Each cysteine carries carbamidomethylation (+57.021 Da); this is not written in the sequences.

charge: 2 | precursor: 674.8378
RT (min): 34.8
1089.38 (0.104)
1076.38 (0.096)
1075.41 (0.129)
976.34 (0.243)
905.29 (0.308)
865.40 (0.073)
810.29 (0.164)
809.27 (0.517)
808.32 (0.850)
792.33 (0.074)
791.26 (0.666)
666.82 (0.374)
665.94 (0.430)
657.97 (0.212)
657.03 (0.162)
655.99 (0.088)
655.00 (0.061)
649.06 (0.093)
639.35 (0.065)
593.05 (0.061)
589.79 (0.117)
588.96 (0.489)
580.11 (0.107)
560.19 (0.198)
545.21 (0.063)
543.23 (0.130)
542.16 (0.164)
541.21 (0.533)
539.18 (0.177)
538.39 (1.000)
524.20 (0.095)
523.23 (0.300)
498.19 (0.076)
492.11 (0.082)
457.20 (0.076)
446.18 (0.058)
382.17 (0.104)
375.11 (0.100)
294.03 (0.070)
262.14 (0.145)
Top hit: TATPAVPVGGCYR (probable, 90%)
Elemental formula: C58H93N17O18S; Monoisotopic mass: 1347.6605 Da; Cleavages seen: 4 of 12; Measured neutral mass: 1347.661 Da
Peaks accounted for:
538.39: y10^2
808.32: y7
541.21: b6
809.27: y7 M+1
588.96: y11^2
665.94: prec-18^2
523.23: b6-18
542.16: b6 M+1
1075.41: y10
1076.38: y10 M+1
524.20: b6-18 M+1
498.19: y3

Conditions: Peptides were produced with trypsin as the protease. Fragmentation method: CID. Low-resolution MS/MS; allow 0.5 m/z on fragment masses.